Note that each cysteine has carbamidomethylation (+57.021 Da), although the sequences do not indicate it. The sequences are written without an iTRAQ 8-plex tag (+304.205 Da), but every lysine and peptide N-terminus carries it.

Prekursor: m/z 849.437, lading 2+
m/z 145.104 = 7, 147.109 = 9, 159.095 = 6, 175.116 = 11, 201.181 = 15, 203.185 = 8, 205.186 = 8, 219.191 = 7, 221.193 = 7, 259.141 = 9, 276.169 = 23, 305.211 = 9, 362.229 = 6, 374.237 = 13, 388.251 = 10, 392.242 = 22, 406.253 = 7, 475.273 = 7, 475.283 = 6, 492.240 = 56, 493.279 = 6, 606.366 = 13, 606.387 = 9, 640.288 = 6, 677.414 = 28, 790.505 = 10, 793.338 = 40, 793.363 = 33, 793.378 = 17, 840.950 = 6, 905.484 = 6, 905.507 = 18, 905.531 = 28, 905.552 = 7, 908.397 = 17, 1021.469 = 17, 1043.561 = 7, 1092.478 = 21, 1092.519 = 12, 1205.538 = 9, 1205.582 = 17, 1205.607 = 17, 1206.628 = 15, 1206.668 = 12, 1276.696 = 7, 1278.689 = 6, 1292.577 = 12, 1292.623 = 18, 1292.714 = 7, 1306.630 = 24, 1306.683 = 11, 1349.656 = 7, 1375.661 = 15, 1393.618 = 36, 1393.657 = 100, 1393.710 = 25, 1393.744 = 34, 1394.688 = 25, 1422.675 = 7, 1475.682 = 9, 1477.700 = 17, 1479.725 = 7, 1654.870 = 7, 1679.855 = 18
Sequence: STLAIDWDSETR
Estimated probability: 99%
Other candidates: none close
Modified residues: only the fixed ones
Elemental formula: C66[13C]7H116N19[15N]O26
Bond coverage: 9 of 11
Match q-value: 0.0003
Measured neutral mass: 1696.859 Da
Explained peaks:
y1	175.116
y2	276.169
y4	492.240
y6	793.338
y8	1021.469
y9	1092.478
y10	1205.582
y11	1306.630
b1	392.242
b3	606.366
b4	677.414
b5	790.505
b6	905.531
b8	1206.628
y2-NH3	259.141
b2-H2O	475.283
tag ion	305.211

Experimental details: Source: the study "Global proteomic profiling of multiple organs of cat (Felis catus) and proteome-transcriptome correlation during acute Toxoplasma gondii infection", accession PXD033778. The sample analysed here came from Felis catus. Recorded for this sample: time: 7 days post-infection. The digesting enzyme was trypsin. Instrument for these spectra: TripleTOF 5600.